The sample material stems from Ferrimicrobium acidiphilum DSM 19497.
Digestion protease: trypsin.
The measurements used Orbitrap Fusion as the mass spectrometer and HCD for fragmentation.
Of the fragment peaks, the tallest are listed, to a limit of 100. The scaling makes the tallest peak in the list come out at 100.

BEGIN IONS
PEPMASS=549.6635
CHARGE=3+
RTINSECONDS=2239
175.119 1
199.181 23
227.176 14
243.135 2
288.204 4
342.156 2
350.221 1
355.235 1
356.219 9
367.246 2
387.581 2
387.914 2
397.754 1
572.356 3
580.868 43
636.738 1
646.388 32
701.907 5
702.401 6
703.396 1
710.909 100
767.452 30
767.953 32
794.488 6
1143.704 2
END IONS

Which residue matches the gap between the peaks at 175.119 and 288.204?
gap=113.085; residue=leucine or isoleucine (L/I); residue mass=113.084

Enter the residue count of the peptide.
The peptide has 14 residues.

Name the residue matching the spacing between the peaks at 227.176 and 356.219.
The residue mass of glutamine (Q) with deamidation is 129.043, which matches the gap of 129.043.

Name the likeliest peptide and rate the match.
ILQ(+0.98)MPLRPPVVNIR
Assignment confidence: 0.99

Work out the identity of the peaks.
{"y1": 175.12, "y2": 288.20, "y7": 794.49, "y10 2+": 580.87, "y11 2+": 646.39, "y12 2+": 710.91, "y13 2+": 767.45, "b2": 227.18, "b3": 356.22, "y10-NH3": 1143.70, "y10-NH3 2+": 572.36, "y12-NH3 2+": 702.40, "a2": 199.18, "internal LQ(+0.98)": 243.14, "internal PLR": 367.25, "y13 2+ M+1": 767.95}

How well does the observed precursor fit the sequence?
That is an error of -0.9 ppm, since the calculated m/z is 549.6640.

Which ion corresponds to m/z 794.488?
Assignment for m/z 794.488: y7, i.e. the last 7 residues (PPVVNIR), charge 1+.

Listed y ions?
y1, y2, y7, y10, y11, y12 and y13.

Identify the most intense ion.
The ion at m/z 710.909 is y12 2+, corresponding to the last 12 residues (QMPLRPPVVNIR), charge 2+.